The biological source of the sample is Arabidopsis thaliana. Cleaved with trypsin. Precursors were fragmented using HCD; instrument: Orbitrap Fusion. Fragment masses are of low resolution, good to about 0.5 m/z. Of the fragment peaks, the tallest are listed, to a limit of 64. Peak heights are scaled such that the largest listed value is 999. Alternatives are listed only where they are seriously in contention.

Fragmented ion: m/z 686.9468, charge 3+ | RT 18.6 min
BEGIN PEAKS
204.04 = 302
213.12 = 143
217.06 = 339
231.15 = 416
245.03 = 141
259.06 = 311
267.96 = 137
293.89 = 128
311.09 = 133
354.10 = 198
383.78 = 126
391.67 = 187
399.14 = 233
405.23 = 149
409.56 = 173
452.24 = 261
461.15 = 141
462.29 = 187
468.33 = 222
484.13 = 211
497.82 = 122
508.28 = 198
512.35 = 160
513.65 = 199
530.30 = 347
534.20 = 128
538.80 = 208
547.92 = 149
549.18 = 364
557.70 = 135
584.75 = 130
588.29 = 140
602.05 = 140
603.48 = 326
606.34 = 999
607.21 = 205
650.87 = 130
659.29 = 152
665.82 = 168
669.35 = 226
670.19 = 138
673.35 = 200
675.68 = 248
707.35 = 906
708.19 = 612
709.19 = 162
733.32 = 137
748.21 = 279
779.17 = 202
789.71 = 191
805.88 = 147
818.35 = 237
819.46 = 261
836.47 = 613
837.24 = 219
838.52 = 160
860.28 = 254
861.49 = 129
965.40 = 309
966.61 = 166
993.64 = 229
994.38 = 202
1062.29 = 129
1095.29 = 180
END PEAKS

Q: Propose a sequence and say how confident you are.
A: {"QKEM[+15.9949]SEEDTEETGSEEGK": "high, 99%"}

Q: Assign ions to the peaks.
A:
606.34	y6
707.35	y7
836.47	y8
549.18	y5
603.48	b10-H2O^2
965.40	y9
204.04	y2
860.28	b7-H2O
818.35	y8-H2O
607.21	y6 13C
462.29	y4
547.92	b9^2
588.29	y6-H2O
534.20	y10^2

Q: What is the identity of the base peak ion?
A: Ion: y6. m/z: 606.34. Corresponds to the last 6 residues (GSEEGK), charge 1+.

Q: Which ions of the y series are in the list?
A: y2, y4, y5, y6, y7, y8, y9 and y10.

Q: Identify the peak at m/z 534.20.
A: Ion y10^2 is the peak at m/z 534.20: the last 10 residues (TEETGSEEGK), charge 2+.

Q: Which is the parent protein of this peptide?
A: Protein REDUCED CHLOROPLAST COVERAGE 1 (REC1, F4HS99), residues 1180 to 1197 (other genes whose proteins hold it: 4).